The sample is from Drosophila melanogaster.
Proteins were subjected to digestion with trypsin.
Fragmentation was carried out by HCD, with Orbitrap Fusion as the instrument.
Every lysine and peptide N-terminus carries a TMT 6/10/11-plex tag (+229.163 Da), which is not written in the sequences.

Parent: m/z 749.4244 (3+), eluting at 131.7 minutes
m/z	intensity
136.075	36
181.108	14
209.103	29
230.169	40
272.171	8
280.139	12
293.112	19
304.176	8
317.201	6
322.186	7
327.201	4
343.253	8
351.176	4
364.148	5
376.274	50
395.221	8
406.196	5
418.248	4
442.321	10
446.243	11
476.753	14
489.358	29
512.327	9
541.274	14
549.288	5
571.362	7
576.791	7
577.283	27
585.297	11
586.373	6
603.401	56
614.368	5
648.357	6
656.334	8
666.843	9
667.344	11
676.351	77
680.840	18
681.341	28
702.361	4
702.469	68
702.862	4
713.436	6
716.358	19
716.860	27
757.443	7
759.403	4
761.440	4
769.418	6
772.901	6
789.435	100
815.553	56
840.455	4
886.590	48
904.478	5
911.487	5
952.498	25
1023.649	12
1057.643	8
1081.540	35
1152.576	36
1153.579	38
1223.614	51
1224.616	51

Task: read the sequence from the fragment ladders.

The precursor at m/z 749.4244, charge 3+, has a neutral mass of 2245.251 Da.

From the C-terminus, the y series, with water plus one proton (19.018) as its origin:
y1 376.274: +357.256 = K(+229.16)
y2 489.358: +113.084 = L/I
y3 603.401: +114.043 = N
y4 702.469: +99.068 = V
y5 815.553: +113.084 = L/I
y6 886.590: +71.037 = A
y7 1023.649: +137.059 = H
Last y ion to MH+: 1222.61 = a gap, not read here

The b series goes from the N-terminus, and its starting value is a proton (1.007):
b1 317.201: +316.194 = S with the terminal +229.16
b2 446.243: +129.042 = E
b3 577.283: +131.040 = M
b4 676.351: +99.068 = V
b5 789.435: +113.084 = L/I
b6 952.498: +163.063 = Y
b7 1081.540: +129.042 = E
b8 1152.576: +71.036 = A
b9 1223.614: +71.038 = A

Match = SEMVIYEAAHAIVNLK, mass (calc.) = 2245.255 Da. Telling L from I takes more than these masses.

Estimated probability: 0.99
Explained peaks: 376.274 y1; 489.358 y2; 603.401 y3; 702.469 y4; 815.553 y5; 886.590 y6; 1023.649 y7; 512.327 y7^2; 317.201 b1; 446.243 b2; 577.283 b3; 676.351 b4; 789.435 b5; 952.498 b6; 1081.540 b7; 1152.576 b8; 1223.614 b9; 680.840 b10^2; 716.358 b11^2; 772.901 b12^2; 586.373 y3-NH3; 418.248 a2; 549.288 a3; 648.357 a4; 761.440 a5; 181.108 AH-CO internal; 209.103 AH internal; 280.139 AAH internal; 293.112 YE internal; 322.186 HAI internal; 327.201 IVN internal; 351.176 AAHA internal; 364.148 YEA internal; 406.196 IYE internal; 136.075 immonium Y; 230.169 tag ion; 681.341 b10^2 M+1; 716.860 b11^2 M+1; 1153.579 b8 M+1; 1224.616 b9 M+1